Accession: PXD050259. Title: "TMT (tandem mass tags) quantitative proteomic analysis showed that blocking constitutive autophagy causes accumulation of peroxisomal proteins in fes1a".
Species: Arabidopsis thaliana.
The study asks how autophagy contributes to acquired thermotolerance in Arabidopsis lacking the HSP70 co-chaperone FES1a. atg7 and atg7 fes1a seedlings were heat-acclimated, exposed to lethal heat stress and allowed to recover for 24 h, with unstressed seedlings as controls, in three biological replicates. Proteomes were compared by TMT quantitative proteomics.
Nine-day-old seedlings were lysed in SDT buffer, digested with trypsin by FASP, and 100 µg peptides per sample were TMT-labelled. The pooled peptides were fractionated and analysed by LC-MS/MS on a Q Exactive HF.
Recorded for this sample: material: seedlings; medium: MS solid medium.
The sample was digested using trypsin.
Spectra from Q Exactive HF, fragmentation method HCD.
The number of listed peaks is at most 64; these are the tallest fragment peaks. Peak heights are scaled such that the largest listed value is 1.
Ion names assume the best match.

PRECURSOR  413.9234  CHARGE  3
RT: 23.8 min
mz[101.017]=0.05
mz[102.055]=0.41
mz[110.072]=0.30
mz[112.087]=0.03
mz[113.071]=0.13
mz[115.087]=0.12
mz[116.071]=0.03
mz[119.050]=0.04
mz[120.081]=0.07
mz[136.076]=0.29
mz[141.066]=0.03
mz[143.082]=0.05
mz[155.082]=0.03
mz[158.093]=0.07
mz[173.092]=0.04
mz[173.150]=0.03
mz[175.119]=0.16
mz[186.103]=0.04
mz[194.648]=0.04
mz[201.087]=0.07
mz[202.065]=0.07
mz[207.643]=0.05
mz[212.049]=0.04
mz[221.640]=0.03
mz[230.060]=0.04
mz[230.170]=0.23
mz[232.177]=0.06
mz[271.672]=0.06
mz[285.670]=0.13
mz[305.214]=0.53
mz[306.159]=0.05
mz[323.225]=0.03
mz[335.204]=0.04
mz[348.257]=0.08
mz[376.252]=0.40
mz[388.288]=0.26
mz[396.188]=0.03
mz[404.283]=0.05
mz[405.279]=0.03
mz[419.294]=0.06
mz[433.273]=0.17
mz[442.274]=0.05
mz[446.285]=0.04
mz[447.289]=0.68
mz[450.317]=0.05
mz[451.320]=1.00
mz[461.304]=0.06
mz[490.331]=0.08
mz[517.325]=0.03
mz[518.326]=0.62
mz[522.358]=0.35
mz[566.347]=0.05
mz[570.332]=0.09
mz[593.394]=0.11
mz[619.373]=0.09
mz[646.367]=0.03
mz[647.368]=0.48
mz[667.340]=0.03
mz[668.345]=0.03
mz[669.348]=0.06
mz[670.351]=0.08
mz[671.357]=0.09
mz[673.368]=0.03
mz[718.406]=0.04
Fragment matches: y1 +K[TMTpro] 451.320, y2 +A 522.358, y3 +A 593.394, b1 +[TMTpro]-A 376.252, b2 +A 447.289, b3 +A 518.326, b4 +E 647.368, b5 +A 718.406, a1 348.257, a2 419.294, a3 490.331, a4 619.373, internal-AA-CO 115.087, internal-AA 143.082, internal-AE-CO 173.092, internal-AE 201.087, Imm-E 102.055, cleaved tag 305.214
Sequences that fit:
  [TMTpro]-AAAEAAK[TMTpro] | 0.99
Molecular formula: C42[13C]14H96N10[15N]4O16
Calculated monoisotopic mass: 1238.7480 Da
Error: +0.3 ppm
Share of listed intensity explained: 60%
Backbone bonds with an ion: 6 of 6
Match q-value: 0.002
Observed mass: 1238.748 Da